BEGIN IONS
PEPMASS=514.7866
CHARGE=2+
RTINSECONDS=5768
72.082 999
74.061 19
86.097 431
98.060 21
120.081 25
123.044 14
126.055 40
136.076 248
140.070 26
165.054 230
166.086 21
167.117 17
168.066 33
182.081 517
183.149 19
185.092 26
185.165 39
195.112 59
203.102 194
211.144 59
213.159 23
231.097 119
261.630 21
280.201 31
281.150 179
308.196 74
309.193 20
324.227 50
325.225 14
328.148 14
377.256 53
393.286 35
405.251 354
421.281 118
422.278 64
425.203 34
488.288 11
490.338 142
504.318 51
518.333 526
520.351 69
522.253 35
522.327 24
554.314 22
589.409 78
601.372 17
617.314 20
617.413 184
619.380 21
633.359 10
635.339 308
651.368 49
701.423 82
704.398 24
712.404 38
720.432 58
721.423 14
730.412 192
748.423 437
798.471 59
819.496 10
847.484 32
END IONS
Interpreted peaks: 72.08: Imm-V, 74.06: a1, 86.10: Imm-L/I, 136.08: Imm-Y, 167.12: PP-CO internal, 182.08: y1, 183.15: PL-CO internal, 185.17: LV-CO internal, 195.11: PP internal, 203.10: a2, 211.14: PL internal, 213.16: LV internal, 231.10: b2, 281.15: y2, 308.20: PPL internal, 324.23: PLL internal, 328.15: b3, 405.25: PPPL internal, 421.28: PPLL internal, 425.20: b4, 518.33: PPPLL internal, 520.35: PPLLV internal, 522.25: b5, 635.34: b6, 701.42: y6, 720.43: a7, 730.41: b7-H2O, 748.42: b7, 798.47: y7, 819.50: a8, 847.48: b8
Sequence: TEPPPLLVY
Probability: 0.99
Mods: none | Precursor error: -0.3 ppm | Explained intensity: 80% | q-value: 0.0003 | Source protein: Pre-mRNA-processing-splicing factor 8 (PRPF8, Q6P2Q9) | Protein positions: 945-953 | Precursor neutral mass: 1027.559 Da

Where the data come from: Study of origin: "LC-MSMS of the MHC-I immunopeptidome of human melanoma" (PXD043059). The origin of the sample is Homo sapiens. Recorded for this sample: extract: MHC class I immunoprecipitated peptides. A protease was not used on the sample before the peptides were measured. Instrument: orbitrap.